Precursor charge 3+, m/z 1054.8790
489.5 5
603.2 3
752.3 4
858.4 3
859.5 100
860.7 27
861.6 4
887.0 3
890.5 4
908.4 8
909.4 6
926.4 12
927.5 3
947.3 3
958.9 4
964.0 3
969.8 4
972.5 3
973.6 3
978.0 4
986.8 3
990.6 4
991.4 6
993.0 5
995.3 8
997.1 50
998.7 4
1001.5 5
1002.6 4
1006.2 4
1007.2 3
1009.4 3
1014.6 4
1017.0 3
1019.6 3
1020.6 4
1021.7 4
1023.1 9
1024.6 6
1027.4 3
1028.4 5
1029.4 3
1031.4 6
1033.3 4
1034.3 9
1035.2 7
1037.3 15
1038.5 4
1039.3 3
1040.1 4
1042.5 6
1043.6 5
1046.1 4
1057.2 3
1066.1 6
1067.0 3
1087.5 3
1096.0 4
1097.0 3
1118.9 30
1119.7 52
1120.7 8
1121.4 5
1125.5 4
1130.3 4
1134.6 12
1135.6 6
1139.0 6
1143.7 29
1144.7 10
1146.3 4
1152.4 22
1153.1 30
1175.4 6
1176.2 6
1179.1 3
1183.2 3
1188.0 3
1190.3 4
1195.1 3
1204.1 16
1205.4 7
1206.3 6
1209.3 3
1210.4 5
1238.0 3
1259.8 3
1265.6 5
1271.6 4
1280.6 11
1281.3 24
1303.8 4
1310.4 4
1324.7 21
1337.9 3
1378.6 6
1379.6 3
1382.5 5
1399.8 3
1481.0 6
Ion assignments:
859.5,y6
997.1,y25 3+ or y16-H2O 2+
1118.9,y18 2+
1143.7,b21-H2O 2+
860.7,y6 isotope
1152.4,b11
1324.7,y22 2+
1134.6,b11-H2O
926.4,b9
1280.6,y21 2+ or b24 2+
908.4,b9-H2O
995.3,b18 2+ or a10
1135.6,b11-H2O isotope
909.4,b9-H2O isotope
972.5,y7
603.2,b6
927.5,b9 isotope
Top candidate: SSPEDSPIIPETQVLHEETTIPGTDLK[TMT6plex], 0.99
Mods: a TMT 6/10/11-plex tag on K27
Calculated monoisotopic mass: 3161.6183 Da
Mass error: -1.0 ppm
Share of listed intensity explained: 42%
Protein match: Teneurin-3 (Tenm3, Q9WTS6)
Location: 986-1012
Organism: Mus musculus

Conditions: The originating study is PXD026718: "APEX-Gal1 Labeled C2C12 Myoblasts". The sample was taken from Mus musculus. The sample: strain: C2C12; material: myoblast cells; treatment: APEX-galectin-1 proximity labeling; extract: streptavidin enrichment of biotinylated proteins. The proteins were cleaved with trypsin. Mass spectrometer Orbitrap Fusion, fragmentation CID. The fragment scans are low resolution (about ±0.5 m/z).